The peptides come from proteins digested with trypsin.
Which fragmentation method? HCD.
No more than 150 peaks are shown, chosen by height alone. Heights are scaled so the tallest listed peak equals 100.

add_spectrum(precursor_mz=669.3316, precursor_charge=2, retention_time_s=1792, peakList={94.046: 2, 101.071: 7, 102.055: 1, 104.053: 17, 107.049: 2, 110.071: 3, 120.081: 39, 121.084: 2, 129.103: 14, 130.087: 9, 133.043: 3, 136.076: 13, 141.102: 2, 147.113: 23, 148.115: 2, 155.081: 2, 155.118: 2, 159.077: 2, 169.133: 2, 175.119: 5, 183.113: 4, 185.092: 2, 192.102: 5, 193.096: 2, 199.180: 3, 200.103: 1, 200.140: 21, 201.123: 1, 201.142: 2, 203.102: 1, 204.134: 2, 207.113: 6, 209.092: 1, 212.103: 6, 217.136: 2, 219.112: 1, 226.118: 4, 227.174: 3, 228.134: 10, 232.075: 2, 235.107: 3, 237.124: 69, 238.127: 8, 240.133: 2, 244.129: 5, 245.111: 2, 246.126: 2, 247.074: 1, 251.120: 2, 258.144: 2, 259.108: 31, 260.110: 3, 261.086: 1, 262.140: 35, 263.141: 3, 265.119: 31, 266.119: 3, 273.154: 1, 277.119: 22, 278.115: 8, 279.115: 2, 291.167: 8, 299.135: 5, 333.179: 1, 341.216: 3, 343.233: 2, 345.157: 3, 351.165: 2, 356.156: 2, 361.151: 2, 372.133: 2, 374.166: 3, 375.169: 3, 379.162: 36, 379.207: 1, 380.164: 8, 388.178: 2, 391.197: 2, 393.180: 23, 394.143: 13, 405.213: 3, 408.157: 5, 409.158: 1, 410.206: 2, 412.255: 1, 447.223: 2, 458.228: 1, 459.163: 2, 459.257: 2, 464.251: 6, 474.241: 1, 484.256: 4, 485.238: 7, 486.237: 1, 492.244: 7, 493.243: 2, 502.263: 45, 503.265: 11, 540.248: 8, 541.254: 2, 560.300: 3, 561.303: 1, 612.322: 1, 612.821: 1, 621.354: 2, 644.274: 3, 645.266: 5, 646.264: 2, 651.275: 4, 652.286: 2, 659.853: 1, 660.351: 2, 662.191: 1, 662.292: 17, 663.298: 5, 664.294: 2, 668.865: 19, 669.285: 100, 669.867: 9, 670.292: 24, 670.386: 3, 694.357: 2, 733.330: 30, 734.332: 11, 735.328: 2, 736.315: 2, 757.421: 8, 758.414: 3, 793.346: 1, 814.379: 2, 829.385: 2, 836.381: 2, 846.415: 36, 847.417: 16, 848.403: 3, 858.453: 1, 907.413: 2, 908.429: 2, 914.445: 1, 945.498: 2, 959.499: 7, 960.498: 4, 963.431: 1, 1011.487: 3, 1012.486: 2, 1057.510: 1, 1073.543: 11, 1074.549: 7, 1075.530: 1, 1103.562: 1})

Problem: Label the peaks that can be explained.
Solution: [(147.113, "y1 +K"), (204.134, "y2 +G"), (291.167, "y3 +S"), (405.213, "y4 +N"), (502.263, "y5 +P"), (662.292, "y6 +C(+57.02)"), (733.330, "y7 +A"), (846.415, "y8 +I"), (959.499, "y9 +I"), (1073.543, "y10 +N"), (265.119, "b2 +TY"), (379.162, "b3 +N"), (492.244, "b4 +I"), (129.103, "y1-H2O"), (130.087, "y1-NH3"), (273.154, "y3-H2O"), (484.256, "y5-H2O"), (485.238, "y5-NH3"), (645.266, "y6-NH3"), (829.385, "y8-NH3"), (361.151, "b3-H2O"), (237.124, "a2"), (351.165, "a3"), (464.251, "a4"), (199.180, "int. II-CO"), (200.140, "int. NI-CO"), (212.103, "int. PN"), (227.174, "int. II"), (228.134, "int. NI"), (232.075, "int. AC(+57.02)"), (278.115, "int. YN"), (299.135, "int. PNS"), (341.216, "int. NII"), (345.157, "int. IAC(+57.02)"), (356.156, "int. PNSG"), (372.133, "int. C(+57.02)PN"), (391.197, "int. YNI"), (412.255, "int. NIIA"), (459.163, "int. C(+57.02)PNS"), (133.043, "C(cam) immonium"), (136.076, "Y immonium"), (148.115, "y1 iso1"), (201.142, "int. NI-CO iso1"), (238.127, "a2 iso1"), (266.119, "b2 iso1"), (279.115, "int. YN iso1"), (380.164, "b3 iso1"), (486.237, "y5-NH3 iso1"), (493.243, "b4 iso1"), (503.265, "y5 iso1"), (646.264, "y6-NH3 iso1"), (663.298, "y6 iso1"), (734.332, "y7 iso1"), (847.417, "y8 iso1"), (960.498, "y9 iso1"), (1074.549, "y10 iso1")]

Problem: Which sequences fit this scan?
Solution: TYNIIAC(+57.02)PNSGK, 99%

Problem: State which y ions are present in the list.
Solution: y1, y2, y3, y4, y5, y6, y7, y8, y9 and y10.